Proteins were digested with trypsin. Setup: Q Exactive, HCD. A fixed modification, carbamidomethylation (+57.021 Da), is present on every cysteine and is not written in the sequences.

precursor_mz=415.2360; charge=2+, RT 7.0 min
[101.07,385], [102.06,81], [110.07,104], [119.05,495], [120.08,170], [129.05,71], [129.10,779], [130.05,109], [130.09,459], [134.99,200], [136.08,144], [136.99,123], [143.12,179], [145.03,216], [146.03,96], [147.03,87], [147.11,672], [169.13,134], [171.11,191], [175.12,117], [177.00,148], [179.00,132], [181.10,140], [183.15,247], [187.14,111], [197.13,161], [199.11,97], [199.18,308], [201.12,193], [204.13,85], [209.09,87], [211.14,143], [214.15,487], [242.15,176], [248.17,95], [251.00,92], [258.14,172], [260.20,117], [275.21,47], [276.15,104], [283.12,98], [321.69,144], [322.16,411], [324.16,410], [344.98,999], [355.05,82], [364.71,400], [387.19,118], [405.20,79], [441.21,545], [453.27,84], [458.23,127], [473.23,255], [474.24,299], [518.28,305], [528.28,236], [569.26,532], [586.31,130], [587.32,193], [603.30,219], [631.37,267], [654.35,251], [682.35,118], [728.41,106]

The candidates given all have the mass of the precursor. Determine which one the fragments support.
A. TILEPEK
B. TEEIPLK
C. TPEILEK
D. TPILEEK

Answer: D, TPILEEK.

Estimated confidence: very strong
Fragment ions:
- 102.06: imm(E)
- 129.10: y1-H2O
- 130.09: y1-NH3
- 147.11: y1
- 171.11: a2
- 181.10: b2-H2O
- 199.11: b2
- 258.14: y2-H2O
- 276.15: y2
- 364.71: y6^2
- 387.19: y3-H2O
- 405.20: y3
- 453.27: internal PILE
- 518.28: y4
- 631.37: y5
- 728.41: y6